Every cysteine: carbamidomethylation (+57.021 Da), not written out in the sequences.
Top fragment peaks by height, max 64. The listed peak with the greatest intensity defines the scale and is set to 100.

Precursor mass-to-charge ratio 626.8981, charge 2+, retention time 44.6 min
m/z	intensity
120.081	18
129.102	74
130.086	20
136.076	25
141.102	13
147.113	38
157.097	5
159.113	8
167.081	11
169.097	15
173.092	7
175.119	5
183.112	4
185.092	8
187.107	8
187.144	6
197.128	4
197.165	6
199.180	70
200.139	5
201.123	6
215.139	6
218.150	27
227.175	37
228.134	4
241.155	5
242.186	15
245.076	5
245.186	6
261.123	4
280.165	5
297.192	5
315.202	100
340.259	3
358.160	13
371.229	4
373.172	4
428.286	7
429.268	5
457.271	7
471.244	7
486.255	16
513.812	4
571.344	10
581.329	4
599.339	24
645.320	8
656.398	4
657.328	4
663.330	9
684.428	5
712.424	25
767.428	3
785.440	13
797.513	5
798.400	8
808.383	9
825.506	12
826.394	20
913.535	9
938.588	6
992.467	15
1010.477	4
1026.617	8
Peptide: LILKEDIIPAK - firm, 99%
Modified residues: none; Calculated mass: 1251.7802 Da; Error: +1.1 ppm; Share of listed intensity explained: 69%; Cleavages seen: 9 of 10; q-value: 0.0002; Protein: NAD(P)H-quinone oxidoreductase subunit 1 (ndhA, Q31NJ6); Protein positions: 83-93; Taxon: Synechococcus elongatus; Precursor neutral mass: 1251.782 Da
What each peak is:
mz,ion
129.102,y1-H2O
130.086,y1-NH3
141.102,int. PA-CO
147.113,y1
169.097,int. PA
199.180,a2
200.139,y2-H2O
201.123,y2-NH3
218.150,y2
227.175,b2
242.186,int. LK
245.076,int. ED
297.192,y3-H2O
315.202,y3
340.259,b3
358.160,int. EDI
371.229,int. LKE
373.172,int. KED
428.286,y4
457.271,y8²⁺
471.244,int. EDII
486.255,int. LKED
513.812,y9²⁺
656.398,y6
684.428,a6
712.424,b6
767.428,y7-H2O
785.440,y7
797.513,a7
825.506,b7
913.535,y8
938.588,b8
1026.617,y9

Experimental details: Source species: Synechococcus elongatus PCC 7942 = FACHB-805. Sample conditions: strain: PCC 7942; material: isolated thylakoid membranes; genotype: wild type; medium: BG11; treatment: growth light (40 µmol photons m-2 s-1); time: 14 days. Cleavage enzyme: trypsin. Run on Q Exactive.